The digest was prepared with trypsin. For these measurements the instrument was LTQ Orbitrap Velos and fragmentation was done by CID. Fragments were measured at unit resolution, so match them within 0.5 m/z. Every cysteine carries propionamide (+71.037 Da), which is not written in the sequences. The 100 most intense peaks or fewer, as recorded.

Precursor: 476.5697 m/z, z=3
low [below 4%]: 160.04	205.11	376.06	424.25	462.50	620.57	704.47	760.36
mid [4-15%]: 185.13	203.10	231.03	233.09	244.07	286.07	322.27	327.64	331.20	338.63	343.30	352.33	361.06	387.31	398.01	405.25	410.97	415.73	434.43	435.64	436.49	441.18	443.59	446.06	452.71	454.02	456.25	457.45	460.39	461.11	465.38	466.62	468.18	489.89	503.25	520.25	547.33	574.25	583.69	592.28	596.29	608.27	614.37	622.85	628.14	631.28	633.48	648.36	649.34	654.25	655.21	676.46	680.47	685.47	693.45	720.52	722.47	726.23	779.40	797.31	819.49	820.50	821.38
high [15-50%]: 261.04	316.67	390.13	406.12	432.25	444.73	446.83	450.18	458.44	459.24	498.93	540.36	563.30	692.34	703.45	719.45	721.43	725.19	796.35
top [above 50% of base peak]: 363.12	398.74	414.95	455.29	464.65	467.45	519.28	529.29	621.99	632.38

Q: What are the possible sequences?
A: HCVENAALSTSPK
How sure: 0.99

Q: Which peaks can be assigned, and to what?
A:
mz,ion
331.20,y3
432.25,y4
519.28,y5
632.38,y6
316.67,y6++
703.45,y7
352.33,y7++
444.73,y9++
654.25,b5
327.64,b5++
725.19,b6
363.12,b6++
796.35,b7
398.74,b7++
455.29,b8++
498.93,b9++
614.37,y6-H2O
540.36,b10-H2O++ or b4
520.25,y5 iso1
633.48,y6 iso1
655.21,b5 iso1
704.47,y7 iso1
726.23,b6 iso1
797.31,b7 iso1

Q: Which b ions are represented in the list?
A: b5, b6, b7, b8 and b9.

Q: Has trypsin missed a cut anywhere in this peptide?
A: It has none.

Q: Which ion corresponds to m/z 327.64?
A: m/z 327.64: b5++, the first 5 residues (HCVEN), charge 2+.